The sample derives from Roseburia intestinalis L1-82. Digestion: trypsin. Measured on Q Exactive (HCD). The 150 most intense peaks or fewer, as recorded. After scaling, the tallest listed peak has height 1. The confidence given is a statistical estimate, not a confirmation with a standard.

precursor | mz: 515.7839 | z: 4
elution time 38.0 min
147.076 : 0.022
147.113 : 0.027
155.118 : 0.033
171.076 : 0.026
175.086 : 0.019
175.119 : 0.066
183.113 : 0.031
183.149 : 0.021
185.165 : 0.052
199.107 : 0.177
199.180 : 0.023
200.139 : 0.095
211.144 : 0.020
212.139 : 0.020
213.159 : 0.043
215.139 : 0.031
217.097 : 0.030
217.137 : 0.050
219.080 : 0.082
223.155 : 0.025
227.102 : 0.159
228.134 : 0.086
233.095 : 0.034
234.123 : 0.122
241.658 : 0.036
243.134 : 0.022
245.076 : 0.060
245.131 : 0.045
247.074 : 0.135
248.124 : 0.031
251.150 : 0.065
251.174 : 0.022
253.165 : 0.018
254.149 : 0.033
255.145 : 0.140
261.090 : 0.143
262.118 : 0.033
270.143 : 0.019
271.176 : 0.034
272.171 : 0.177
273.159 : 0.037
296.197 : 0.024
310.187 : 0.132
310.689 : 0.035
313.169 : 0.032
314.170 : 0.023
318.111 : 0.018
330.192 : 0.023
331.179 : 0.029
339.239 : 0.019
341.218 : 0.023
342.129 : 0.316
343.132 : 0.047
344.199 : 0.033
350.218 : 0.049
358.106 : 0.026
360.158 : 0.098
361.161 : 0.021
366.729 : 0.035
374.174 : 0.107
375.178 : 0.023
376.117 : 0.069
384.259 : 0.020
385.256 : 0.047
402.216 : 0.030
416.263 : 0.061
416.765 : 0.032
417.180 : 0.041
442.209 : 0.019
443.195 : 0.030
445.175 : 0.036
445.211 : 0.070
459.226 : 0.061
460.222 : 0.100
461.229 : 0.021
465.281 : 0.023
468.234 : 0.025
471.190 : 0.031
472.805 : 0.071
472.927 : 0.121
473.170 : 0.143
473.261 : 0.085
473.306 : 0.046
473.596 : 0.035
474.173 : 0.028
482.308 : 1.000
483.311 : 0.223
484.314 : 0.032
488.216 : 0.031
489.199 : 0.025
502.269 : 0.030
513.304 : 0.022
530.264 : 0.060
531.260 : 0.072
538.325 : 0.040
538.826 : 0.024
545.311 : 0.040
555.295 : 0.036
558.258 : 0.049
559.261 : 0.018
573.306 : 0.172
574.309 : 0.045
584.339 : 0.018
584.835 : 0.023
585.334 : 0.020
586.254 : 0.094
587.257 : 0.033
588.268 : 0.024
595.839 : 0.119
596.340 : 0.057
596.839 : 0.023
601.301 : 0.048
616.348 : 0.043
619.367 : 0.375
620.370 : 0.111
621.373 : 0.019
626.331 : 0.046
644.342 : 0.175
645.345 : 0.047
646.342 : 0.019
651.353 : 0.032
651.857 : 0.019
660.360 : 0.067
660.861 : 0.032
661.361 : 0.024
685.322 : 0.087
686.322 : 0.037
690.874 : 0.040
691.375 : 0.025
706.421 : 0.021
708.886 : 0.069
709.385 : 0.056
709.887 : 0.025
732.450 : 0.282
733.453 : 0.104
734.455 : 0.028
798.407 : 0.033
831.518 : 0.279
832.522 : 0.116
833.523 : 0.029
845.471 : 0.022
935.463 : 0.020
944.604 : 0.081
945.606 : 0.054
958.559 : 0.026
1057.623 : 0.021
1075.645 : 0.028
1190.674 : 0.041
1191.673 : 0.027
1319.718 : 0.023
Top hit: AKMELAPEDMIVLHPLPR (almost certain, 99%)
PTMs: none; Elemental formula: C92H154N24O25S2; Calculated monoisotopic mass: 2059.0958 Da; Precursor mass error: +5.2 ppm; Matched intensity: 83%; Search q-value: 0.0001; Species: Roseburia intestinalis
Assignments:
y1 175.12
y2 272.17
y3 385.26
y4 482.31
y4(2+) 241.66
y5 619.37
y5(2+) 310.19
y6 732.45
y6(2+) 366.73
y7 831.52
y7(2+) 416.26
y8 944.60
y8(2+) 472.81
y9 1075.65
y9(2+) 538.33
y10 1190.67
y10(2+) 595.84
y11 1319.72
y11(2+) 660.36
y12(2+) 708.89
y12(3+) 472.93
b2 200.14
b3 331.18
b4 460.22
b5 573.31
b6 644.34
y2-17 255.15
y4-17 465.28
y11-18(2+) 651.35
b2-17 183.11
b3-18 313.17
b4-18 442.21
b4-17 443.20
b5-18 555.30
b6-18 626.33
a5 545.31
a6 616.35
internal PL-28 183.15
internal IV-28 185.17
internal PE-28 199.11
internal PL 211.14
internal IV 213.16
internal EL-28 215.14
internal MI-28 217.14
internal DM-28 219.08
internal LH-28 223.16
internal PE 227.10
internal ME-28 233.10
internal EL 243.13
internal ED 245.08
internal MI 245.13
internal DM 247.07
internal LH 251.15
internal ME 261.09
internal ELA 314.17
internal PED 342.13
internal MIV 344.20
internal VLH 350.22
internal EDM-18 358.11
internal DMI 360.16
internal MEL 374.17
internal EDM 376.12
internal MELA 445.21
internal DMIV 459.23
internal PEDM 473.17
internal EDMI 489.20
internal KMEL 502.27
internal PEDMI 586.25
internal PEDMIV 685.32
y5(2+) isotope 310.69
internal PED isotope 343.13
internal DMI isotope 361.16
internal MEL isotope 375.18
y7(2+) isotope 416.77
b4 isotope 461.23
y12(3+) isotope 473.26
y12(3+) 2nd isotope 473.60
y4 isotope 483.31
y4 2nd isotope 484.31
y9(2+) isotope 538.83
b5 isotope 574.31
internal PEDMI isotope 587.26
y10(2+) isotope 596.34
y10(2+) 2nd isotope 596.84
y5 isotope 620.37
y5 2nd isotope 621.37
b6 isotope 645.35
y11-18(2+) isotope 651.86
y11(2+) isotope 660.86
y11(2+) 2nd isotope 661.36
internal PEDMIV isotope 686.32
y12(2+) isotope 709.39
y12(2+) 2nd isotope 709.89
y6 isotope 733.45
y6 2nd isotope 734.46
y7 isotope 832.52
y7 2nd isotope 833.52
y8 isotope 945.61
y10 isotope 1191.67